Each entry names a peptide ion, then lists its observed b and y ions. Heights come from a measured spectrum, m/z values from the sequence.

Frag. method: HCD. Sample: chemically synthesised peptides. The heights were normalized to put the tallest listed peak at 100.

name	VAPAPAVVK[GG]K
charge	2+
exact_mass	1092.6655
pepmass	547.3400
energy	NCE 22
#peak_mz	int	ion
147.113	2	y1
171.113	4	b2
268.166	3	b3
339.203	8	b4
378.242	20	y6 2+
389.251	1	y2
462.287	100	y8 2+
497.806	7	y9 2+
587.388	1	y4
755.477	29	y6
826.515	3	y7
923.567	9	y8

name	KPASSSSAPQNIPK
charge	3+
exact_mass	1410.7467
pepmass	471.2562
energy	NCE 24
#peak_mz	int	ion
147.113	2	y1
226.155	3	b2
244.166	15	y2
323.164	2	b7 2+
348.706	100	y6 2+
357.250	1	y3
358.682	2	b8 2+
384.224	7	b4
471.256	3	b5
471.293	11	y4
528.259	3	b11 2+
558.288	5	b6
584.801	3	b12 2+
599.351	6	y5
645.320	26	b7
696.404	79	y6
716.357	36	b8
767.441	3	y7
854.473	1	y8
1055.512	1	b11

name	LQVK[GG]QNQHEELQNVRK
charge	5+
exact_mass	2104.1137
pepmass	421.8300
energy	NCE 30
#peak_mz	int	ion
147.113	33	y1
201.645	5	y3 2+
242.150	81	b2
258.666	8	y4 2+
292.182	8	b4 2+
303.214	28	y2
322.696	7	y5 2+
341.218	10	b3
379.238	14	y6 2+
384.876	17	y9 3+
402.282	35	y3
443.759	13	y7 2+
465.576	10	y11 3+
508.280	28	y8 2+
516.325	100	y4
576.810	51	y9 2+
644.384	57	y5
674.834	8	b10 2+
697.860	23	y11 2+
757.468	20	y6
761.890	20	y12 2+
886.510	14	y7
1015.553	18	y8

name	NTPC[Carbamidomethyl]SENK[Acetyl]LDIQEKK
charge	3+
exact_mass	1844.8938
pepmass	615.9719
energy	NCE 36
#peak_mz	int	ion
147.113	26	y1
216.098	50	b2
275.208	46	y2
323.200	5	y5 2+
380.714	2	y6 2+
404.250	27	y3
437.256	6	y7 2+
522.308	6	y8 2+
532.309	34	y4
579.330	2	y9 2+
643.851	2	y10 2+
645.393	58	y5
687.367	11	y11 2+
760.420	100	y6
767.383	23	y12 2+
803.299	10	b7
815.909	63	y13 2+
873.504	63	y7
1043.609	17	y8
1157.652	23	y9
1286.695	10	y10
1373.727	32	y11
1533.758	6	y12

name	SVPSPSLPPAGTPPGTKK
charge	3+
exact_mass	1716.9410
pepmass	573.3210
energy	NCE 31
#peak_mz	int	ion
147.113	10	y1
187.108	22	b2
265.668	2	y5 2+
314.195	32	y6 2+
364.719	4	y7 2+
371.193	97	b4
393.229	1	y8 2+
433.277	1	y4
477.274	6	y10 2+
525.801	100	y11 2+
530.330	16	y5
582.343	4	y12 2+
627.382	66	y6
674.385	59	y14 2+
717.901	11	y15 2+
728.430	10	y7
766.428	20	y16 2+
785.452	20	y8
856.489	18	y9
953.541	33	y10
1050.594	66	y11

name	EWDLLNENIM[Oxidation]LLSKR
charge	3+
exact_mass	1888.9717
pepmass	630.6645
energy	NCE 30
#peak_mz	int	ion
175.119	17	y1
316.129	9	b2
431.156	16	b3
495.792	18	y8 2+
544.240	8	b4
560.313	6	y9 2+
657.324	8	b5
673.877	100	y11 2+
787.932	40	y13 2+
900.410	14	b7
990.576	22	y8
1233.662	15	y10

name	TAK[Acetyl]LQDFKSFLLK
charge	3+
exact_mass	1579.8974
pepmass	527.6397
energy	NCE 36
#peak_mz	int	ion
147.113	100	y1
173.092	48	b2
260.197	72	y2
343.198	48	b3
373.281	20	y3
441.776	8	y7 2+
607.381	57	y5
619.861	47	y10 2+
704.914	31	y11 2+
735.476	22	y6
740.432	8	y12 2+
882.545	30	y7
997.572	37	y8
1125.630	11	y9
1238.714	23	y10

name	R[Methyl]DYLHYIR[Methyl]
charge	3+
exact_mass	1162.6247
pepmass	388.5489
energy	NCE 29
#peak_mz	int	ion
189.135	26	y1
286.151	34	b2
301.674	40	y4 2+
302.219	26	y2
350.182	10	b5 2+
358.216	2	y5 2+
431.714	2	b6 2+
439.748	1	y6 2+
449.214	48	b3
465.282	100	y3
497.261	3	y7 2+
562.298	80	b4
602.341	33	y4
699.357	6	b5
715.425	2	y5

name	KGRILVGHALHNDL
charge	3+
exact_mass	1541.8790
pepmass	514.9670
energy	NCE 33
#peak_mz	int	ion
132.102	40	y1
247.129	33	y2
284.700	14	b5 2+
334.234	19	b6 2+
342.225	7	b3
361.172	12	y3
362.745	7	b7 2+
410.209	23	y7 2+
431.275	79	b8 2+
438.720	16	y8 2+
455.309	5	b4
466.793	100	b9 2+
498.231	30	y4
523.335	56	b10 2+
544.796	5	y10 2+
568.393	19	b5
591.865	58	b11 2+
611.315	14	y5
648.886	21	b12 2+
667.461	19	b6
682.352	28	y6
706.399	23	b13 2+
707.899	12	y13 2+
724.483	35	b7
819.411	33	y7
861.542	5	b8
876.432	9	y8
932.579	7	b9
1045.663	16	b10

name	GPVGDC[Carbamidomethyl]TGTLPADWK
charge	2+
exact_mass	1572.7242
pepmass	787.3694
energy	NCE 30
#peak_mz	int	ion
147.113	16	y1
155.081	59	b2
254.150	18	b3
311.171	7	b4
333.192	49	y2
426.198	15	b5
448.219	11	y3
519.256	3	y4
574.774	1	y10 2+
586.229	8	b6
616.309	100	y5
687.277	11	b7
729.393	12	y6
758.859	12	y14 2+
830.441	5	y7
845.346	5	b9
887.462	26	y8
958.430	15	b10
988.510	18	y9
1148.541	18	y10
1241.547	14	b13
1263.567	8	y11
1320.589	49	y12
1419.657	8	y13

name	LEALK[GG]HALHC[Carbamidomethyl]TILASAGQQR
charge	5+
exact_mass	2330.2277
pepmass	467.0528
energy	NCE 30
#peak_mz	int	ion
175.119	23	y1
243.134	19	b2
244.632	5	y4 2+
303.178	42	y2
314.171	5	b3
431.236	32	y3
463.575	15	b11 3+
488.258	100	y4
501.270	8	b12 3+
559.295	28	y5
564.320	7	b9 2+
644.335	8	b10 2+
646.327	11	y6
669.393	3	b5
673.362	7	y17 3+
694.859	57	b11 2+
717.364	3	y7
751.401	67	b12 2+
807.943	32	b13 2+
830.448	5	y8
843.461	16	b14 2+
990.573	2	b8

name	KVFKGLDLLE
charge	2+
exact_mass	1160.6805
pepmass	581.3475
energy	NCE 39
#peak_mz	int	ion
148.060	100	y1
228.171	11	b2
261.145	61	y2
337.223	5	b6 2+
375.239	21	b3
394.737	34	b7 2+
451.279	18	b8 2+
503.334	19	b4
560.355	8	b5
673.440	24	b6
787.456	15	y7
788.466	52	b7
901.551	74	b8
934.524	8	y8
1014.635	5	b9
1033.593	3	y9